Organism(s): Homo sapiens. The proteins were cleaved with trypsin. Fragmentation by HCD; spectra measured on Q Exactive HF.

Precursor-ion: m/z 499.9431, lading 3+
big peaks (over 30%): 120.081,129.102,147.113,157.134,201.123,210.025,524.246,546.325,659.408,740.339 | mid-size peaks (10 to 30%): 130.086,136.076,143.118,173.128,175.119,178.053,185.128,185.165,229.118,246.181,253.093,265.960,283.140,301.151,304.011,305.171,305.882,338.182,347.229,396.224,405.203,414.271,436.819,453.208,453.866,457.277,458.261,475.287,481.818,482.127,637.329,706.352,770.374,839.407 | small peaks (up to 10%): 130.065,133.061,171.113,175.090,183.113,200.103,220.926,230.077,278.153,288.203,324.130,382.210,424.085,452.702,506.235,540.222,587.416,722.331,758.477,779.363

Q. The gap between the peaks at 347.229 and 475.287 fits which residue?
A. The interval measures 128.058 and matches glutamine (Q), residue mass 128.059.

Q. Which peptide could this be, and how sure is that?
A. SLHDALCVLAQTVK
Conf.: 99%

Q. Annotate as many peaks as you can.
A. 546.33 (y5); 659.41 (y6); 201.12 (b2); 147.11 (y1); 740.34 (b7); 129.10 (y1-H2O); 524.25 (b5); 157.13 (int. AL-CO); 130.09 (y1-NH3); 637.33 (b6); 453.21 (b4); 347.23 (y3); 173.13 (a2); 839.41 (b8); 283.14 (int. AQT-H2O); 338.18 (b3); 185.13 (int. AL); 301.15 (int. AQT); 246.18 (y2); 458.26 (y4-NH3); 475.29 (y4); 253.09 (int. HD); 457.28 (y4-H2O); 200.10 (int. AQ); 506.24 (b5-H2O); 758.48 (y7); 722.33 (b7-H2O); 324.13 (int. HDA); 183.11 (b2-H2O)

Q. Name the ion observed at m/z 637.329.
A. Identity of m/z 637.329: b6 - the first 6 residues (SLHDAL), charge 1+.

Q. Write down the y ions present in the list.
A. y1, y2, y3, y4, y5, y6 and y7.

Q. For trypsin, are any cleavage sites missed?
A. Missed cleavages: none.

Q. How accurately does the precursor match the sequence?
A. Error +3.6 ppm vs. calculated m/z 499.9413.